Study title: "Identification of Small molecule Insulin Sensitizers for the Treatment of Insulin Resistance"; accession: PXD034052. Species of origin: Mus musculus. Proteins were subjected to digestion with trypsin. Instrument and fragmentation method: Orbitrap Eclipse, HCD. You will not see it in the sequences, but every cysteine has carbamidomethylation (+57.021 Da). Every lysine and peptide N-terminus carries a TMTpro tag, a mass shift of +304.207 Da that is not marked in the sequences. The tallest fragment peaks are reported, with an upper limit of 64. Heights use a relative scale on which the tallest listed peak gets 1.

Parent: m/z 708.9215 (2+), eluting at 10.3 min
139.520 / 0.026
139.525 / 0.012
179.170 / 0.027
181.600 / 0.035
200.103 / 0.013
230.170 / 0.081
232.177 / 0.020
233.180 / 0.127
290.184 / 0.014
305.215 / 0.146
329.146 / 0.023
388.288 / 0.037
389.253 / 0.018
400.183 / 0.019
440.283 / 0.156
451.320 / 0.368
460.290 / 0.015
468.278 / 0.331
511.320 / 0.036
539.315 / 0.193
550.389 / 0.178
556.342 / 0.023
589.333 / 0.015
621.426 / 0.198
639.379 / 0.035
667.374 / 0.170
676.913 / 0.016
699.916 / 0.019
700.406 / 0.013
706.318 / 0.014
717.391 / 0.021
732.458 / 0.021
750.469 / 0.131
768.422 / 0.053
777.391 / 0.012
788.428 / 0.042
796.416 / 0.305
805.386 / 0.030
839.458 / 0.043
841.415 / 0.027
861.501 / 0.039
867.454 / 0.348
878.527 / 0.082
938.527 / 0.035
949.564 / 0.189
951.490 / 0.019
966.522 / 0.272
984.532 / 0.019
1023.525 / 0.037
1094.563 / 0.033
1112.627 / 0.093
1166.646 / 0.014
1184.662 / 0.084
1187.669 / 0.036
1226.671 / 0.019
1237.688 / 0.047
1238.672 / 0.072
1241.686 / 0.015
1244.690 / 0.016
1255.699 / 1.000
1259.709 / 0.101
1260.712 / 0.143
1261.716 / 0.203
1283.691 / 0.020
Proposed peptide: YAQEAVK
Probability: 99%
PTMs: only the fixed ones; Monoisotopic mass: 1415.8270 Da; Precursor mass error: +1.0 ppm; Matched intensity: 57%; Backbone bonds with an ion: 6 of 6; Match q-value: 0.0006; Neutral mass: 1415.828 Da; Order not fixed by the main ion series: none
Annotation:
  200.103 int AQ
  305.215 whole tag
  329.146 int AQE
  400.183 int AQEA
  440.283 a(1)
  451.320 y(1)
  468.278 b(1)
  511.320 a(2)
  539.315 b(2)
  550.389 y(2)
  621.426 y(3)
  639.379 a(3)
  667.374 b(3)
  699.916 prec-H2O 2+
  700.406 prec-NH3 2+
  732.458 y(4)-H2O
  750.469 y(4)
  768.422 a(4)
  796.416 b(4)
  839.458 a(5)
  861.501 y(5)-NH3
  867.454 b(5)
  878.527 y(5)
  938.527 a(6)
  949.564 y(6)
  966.522 b(6)